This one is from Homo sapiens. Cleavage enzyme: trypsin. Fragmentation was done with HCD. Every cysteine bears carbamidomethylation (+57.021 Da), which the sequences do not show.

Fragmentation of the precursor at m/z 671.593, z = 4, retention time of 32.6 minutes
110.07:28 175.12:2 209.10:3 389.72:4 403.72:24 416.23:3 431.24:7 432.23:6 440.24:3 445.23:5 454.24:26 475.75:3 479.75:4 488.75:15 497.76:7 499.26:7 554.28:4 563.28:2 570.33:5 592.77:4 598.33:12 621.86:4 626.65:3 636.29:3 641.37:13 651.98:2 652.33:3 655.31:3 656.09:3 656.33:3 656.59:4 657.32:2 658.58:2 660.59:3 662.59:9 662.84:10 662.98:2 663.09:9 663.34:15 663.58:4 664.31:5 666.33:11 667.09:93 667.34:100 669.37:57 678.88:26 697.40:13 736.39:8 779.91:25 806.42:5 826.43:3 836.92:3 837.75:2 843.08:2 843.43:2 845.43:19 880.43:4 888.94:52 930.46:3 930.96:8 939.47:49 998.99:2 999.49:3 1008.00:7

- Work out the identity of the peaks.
  175.12 = y1 +R; 416.23 = y4 +PSG; 697.40 = y7 +PLA; 621.86 = y12^2+; 678.88 = y13^2+ +N; 736.39 = y14^2+ +D; 779.91 = y15^2+ +S; 845.43 = y16^2+ +M; 888.94 = y17^2+ +S; 939.47 = y18^2+ +T; 626.65 = y18^3+; 1008.00 = y19^2+ +H; 843.08 = y25^3+; 499.26 = b5; 598.33 = b6 +V; 669.37 = b7 +A; 806.42 = b8 +H; 403.72 = b8^2+; 454.24 = b9^2+ +T; 497.76 = b10^2+ +S; 563.28 = b11^2+ +M; 664.31 = b13^2+ +SD; 662.98 = b19^3+; 880.43 = y17-17^2+; 930.46 = y18-18^2+; 930.96 = y18-17^2+; 998.99 = y19-18^2+; 999.49 = y19-17^2+; 445.23 = b9-18^2+; 488.75 = b10-18^2+; 554.28 = b11-18^2+; 570.33 = a6; 641.37 = a7; 667.09 = prec-18^4+; 667.34 = prec-17^4+; 209.10 = AH internal; 110.07 = immonium H

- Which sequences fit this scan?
  RAPSSVAHTSMSDNGGFKRPLAPSGR
Reliability: high, 99%
Not ruled out: none found

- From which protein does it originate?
  U5 small nuclear ribonucleoprotein TSSC4 (TSSC4, Q9Y5U2), residues 106 to 131.

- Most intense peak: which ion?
  At m/z 667.34 the ion is prec-17^4+, which denotes the whole peptide after loss of ammonia.

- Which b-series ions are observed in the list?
  b5, b6, b7, b8, b9, b10, b11, b13 and b19.